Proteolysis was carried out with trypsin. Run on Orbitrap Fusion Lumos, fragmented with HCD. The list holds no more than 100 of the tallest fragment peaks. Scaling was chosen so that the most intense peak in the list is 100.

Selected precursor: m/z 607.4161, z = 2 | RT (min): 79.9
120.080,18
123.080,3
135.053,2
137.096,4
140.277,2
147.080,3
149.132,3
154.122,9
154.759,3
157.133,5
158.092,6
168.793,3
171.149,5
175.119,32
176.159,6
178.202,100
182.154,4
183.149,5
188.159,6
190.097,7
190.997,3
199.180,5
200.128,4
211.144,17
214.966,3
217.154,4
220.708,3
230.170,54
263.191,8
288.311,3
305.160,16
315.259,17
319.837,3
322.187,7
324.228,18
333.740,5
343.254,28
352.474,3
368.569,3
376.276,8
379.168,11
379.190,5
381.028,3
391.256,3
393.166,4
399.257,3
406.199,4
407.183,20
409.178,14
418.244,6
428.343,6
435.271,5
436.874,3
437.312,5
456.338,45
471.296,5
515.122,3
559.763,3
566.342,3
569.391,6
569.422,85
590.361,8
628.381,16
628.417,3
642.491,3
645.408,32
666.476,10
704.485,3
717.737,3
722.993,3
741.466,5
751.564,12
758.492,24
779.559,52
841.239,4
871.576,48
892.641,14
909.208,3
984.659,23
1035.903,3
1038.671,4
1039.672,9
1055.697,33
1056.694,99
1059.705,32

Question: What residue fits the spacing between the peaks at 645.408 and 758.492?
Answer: Delta = 113.084; match: leucine or isoleucine (L/I) (residue mass 113.084).

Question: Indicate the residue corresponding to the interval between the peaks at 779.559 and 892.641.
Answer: The spacing comes out at 113.082. That corresponds to leucine or isoleucine (L/I), residue mass 113.084.

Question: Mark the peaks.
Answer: 175.119: y(1) +R, 322.187: y(2) +F, 435.271: y(3) +I, 645.408: y(5) +PL, 758.492: y(6) +L, 871.576: y(7) +I, 343.254: b(1) +(+229.16)-L, 456.338: b(2) +I, 569.422: b(3) +L, 666.476: b(4) +P, 779.559: b(5) +L, 892.641: b(6) +I, 158.092: y(1)-NH3, 305.160: y(2)-NH3, 418.244: y(3)-NH3, 628.381: y(5)-NH3, 741.466: y(6)-NH3, 315.259: a(1), 428.343: a(2), 751.564: a(5), 183.149: int LP-CO, 211.144: int LP, 324.228: int ILP, 437.312: int ILPL, 471.296: int PLIF, 120.080: imm F, 230.170: whole tag

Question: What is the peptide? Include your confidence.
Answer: (+229.16)-LILPLIFR 0.99

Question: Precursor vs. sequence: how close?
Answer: The calculated m/z comes out at 607.4153, for an error of +1.3 ppm.

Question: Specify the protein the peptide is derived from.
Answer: Band 3 anion transport protein (Slc4a1, P04919), residues 890 to 897.

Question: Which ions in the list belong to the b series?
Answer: b1, b2, b3, b4, b5 and b6.